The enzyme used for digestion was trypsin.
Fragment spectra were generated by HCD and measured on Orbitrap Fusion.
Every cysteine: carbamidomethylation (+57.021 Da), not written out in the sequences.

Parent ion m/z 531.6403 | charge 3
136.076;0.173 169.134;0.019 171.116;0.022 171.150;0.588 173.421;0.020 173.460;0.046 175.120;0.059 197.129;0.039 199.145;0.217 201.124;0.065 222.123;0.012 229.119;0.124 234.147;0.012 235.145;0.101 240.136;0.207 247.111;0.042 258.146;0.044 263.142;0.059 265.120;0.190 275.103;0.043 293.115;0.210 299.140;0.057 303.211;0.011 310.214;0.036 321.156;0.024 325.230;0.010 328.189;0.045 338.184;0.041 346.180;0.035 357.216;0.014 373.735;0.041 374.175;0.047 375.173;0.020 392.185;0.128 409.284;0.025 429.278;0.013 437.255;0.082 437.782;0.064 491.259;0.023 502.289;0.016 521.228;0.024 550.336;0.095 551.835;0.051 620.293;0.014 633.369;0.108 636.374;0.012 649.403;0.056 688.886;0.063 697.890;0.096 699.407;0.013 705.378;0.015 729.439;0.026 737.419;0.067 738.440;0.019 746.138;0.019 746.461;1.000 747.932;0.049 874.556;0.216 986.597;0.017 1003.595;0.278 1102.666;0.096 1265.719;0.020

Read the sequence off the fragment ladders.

With m/z 531.6403 and charge 3+, the precursor has a neutral mass of 1591.899 Da.

y series, read from the C-terminus, beginning at water plus a proton (19.018):
y1 175.120: +156.102 = R
y2 338.184: +163.064 = Y
y3 437.255: +99.071 = V
y4 550.336: +113.081 = L/I
y5 649.403: +99.067 = V
y6 746.461: +97.058 = P
y7 874.556: +128.095 = K
y8 1003.595: +129.039 = E
y9 1102.666: +99.071 = V
y10 1265.719: +163.053 = Y
Between the last y ion and the whole peptide (MH+): 327.19 = unidentified residues

b series from the N-terminal end, starting value H+ (1.007):
b2 199.145: +198.138 = a mass that would fit V + V
b3 328.189: +129.044 = E
b4 491.259: +163.070 = Y

So far the sequence reads {198.138}EYVEKPVLVYR, with masses in place of the unread parts. Leu and Ile weigh the same, so both are written L.

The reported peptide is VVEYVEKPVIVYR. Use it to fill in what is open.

VV weighs 198.137, for the gap of 198.138.
Calculated mass 1591.897 Da; observed 1591.899 Da.

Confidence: high
Ion assignments: 136.076 Y immonium | 169.134 int. PV-CO | 171.150 a2 | 175.120 y1 | 197.129 int. PV | 199.145 b2 | 201.124 int. VE-CO | 229.119 int. VE | 235.145 int. YV-CO | 240.136 int. EK-H2O | 258.146 int. EK | 263.142 int. YV | 265.120 int. EY-CO | 275.103 int. EY-H2O | 293.115 int. EY | 310.214 int. PVI | 321.156 y2-NH3 | 328.189 b3 | 338.184 y2 | 357.216 int. VEK | 373.735 y6^2 | 374.175 int. VEY-H2O | 392.185 int. VEY | 409.284 int. PVIV | 437.255 y3 | 437.782 y7^2 | 491.259 b4 | 521.228 int. EYVE | 550.336 y4 | 551.835 y9^2 | 633.369 y10^2 | 649.403 y5 | 688.886 y11-H2O^2 | 697.890 y11^2 | 729.439 y6-NH3 | 746.461 y6 | 874.556 y7 | 1003.595 y8 | 1102.666 y9 | 1265.719 y10